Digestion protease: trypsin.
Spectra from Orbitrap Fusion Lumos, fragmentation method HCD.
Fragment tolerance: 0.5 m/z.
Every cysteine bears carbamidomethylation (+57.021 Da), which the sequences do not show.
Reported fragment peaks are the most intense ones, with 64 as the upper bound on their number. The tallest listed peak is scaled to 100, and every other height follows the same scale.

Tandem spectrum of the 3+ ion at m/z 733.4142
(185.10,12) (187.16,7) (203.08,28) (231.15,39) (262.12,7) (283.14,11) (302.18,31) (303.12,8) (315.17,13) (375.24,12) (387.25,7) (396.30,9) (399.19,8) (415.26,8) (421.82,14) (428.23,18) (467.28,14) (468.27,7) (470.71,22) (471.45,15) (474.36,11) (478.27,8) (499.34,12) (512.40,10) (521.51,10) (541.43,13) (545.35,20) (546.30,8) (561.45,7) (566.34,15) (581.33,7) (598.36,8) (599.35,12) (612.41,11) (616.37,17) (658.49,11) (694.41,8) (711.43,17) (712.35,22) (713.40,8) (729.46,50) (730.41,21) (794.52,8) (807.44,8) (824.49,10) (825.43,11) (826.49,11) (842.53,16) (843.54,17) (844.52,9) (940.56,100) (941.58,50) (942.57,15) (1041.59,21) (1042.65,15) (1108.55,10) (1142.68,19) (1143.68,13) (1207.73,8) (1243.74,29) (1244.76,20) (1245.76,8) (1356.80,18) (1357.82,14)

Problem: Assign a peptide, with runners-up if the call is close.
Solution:
- TEAISNLIITTTPNAIAVLDK (near certain)

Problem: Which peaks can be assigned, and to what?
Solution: y2 262.12, y3 375.24, y4 474.36, y5 545.35, y6 658.49, y8 843.54, y9 940.56, y10 1041.59, y10^2 521.51, y11 1142.68, y12 1243.74, y13 1356.80, b2 231.15, b3 302.18, b4 415.26, b6 616.37, b8 842.53, y10-H2O^2 512.40, b6-H2O 598.36, b6-NH3 599.35, b7-NH3 712.35, b8-H2O 824.49, a2 203.08, a4 387.25, b7-H2O or y7-H2O 711.43, y7 or b7 729.46, b8-NH3 or y8-H2O 825.43, y5+i 546.30, b7-NH3+i 713.40, y8+i 844.52, y9+i 941.58, y10+i 1042.65, y11+i 1143.68, y12+i 1244.76, y13+i 1357.82

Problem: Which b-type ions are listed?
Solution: b2, b3, b4, b6 and b8.

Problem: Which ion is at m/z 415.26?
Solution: That's b4 at m/z 415.26, in other words the first 4 residues (TEAI), charge 1+.